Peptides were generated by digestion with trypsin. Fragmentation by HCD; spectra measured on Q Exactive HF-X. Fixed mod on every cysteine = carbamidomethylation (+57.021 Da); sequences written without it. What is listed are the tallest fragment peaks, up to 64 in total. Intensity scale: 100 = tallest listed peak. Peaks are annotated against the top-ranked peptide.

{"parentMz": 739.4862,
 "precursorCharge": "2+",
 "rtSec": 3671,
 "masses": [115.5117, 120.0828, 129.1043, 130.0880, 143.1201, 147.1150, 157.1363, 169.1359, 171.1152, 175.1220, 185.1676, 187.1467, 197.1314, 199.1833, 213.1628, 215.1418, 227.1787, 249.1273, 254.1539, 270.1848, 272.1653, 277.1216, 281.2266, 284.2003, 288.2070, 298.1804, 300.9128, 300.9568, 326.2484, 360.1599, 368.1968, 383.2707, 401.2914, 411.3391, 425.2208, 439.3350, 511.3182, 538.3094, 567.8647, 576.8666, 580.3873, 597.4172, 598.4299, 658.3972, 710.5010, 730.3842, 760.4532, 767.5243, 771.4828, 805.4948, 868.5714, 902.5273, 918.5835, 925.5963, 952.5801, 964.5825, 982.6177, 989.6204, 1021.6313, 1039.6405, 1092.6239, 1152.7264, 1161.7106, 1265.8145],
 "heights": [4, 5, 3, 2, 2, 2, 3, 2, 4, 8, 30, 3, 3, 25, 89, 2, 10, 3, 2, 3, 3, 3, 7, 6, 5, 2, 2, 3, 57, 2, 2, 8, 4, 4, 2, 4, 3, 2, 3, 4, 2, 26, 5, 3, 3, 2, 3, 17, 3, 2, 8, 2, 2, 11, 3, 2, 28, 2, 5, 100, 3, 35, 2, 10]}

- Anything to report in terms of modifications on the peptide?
  No reportable modification.

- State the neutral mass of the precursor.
  It comes to 1476.958 Da, via (m/z − 1.00728) × 2.

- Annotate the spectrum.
  175.1220 = y1; 288.2070 = y2; 401.2914 = y3; 597.4172 = y5; 710.5010 = y6; 767.5243 = y7; 868.5714 = y8; 925.5963 = y9; 982.6177 = y10; 1039.6405 = y11; 1152.7264 = y12; 576.8666 = y12 2+; 1265.8145 = y13; 213.1628 = b2; 326.2484 = b3; 439.3350 = b4; 580.3873 = y5-NH3; 1021.6313 = y11-H2O; 511.3182 = y11-H2O 2+; 567.8647 = y12-H2O 2+; 185.1676 = a2; 411.3391 = a4; 143.1201 = int. IG-CO; 169.1359 = int. PV-CO; 171.1152 = int. IG; 197.1314 = int. PV; 199.1833 = int. II-CO; 227.1787 = int. II; 254.1539 = int. TGL-H2O; 272.1653 = int. TGL; 284.2003 = int. IIG; 383.2707 = int. VIIG

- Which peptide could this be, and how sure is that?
  * IVIIGGGTGLPVILR - 99%

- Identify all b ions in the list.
  b2, b3 and b4.

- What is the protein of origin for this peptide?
  Gluconeogenesis factor (mgfK, A0A291KGG2, Brochothrix thermosphacta), residues 10 to 24.

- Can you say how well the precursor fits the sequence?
  The calculated value is m/z 739.4769, and the resulting error is +12.6 ppm.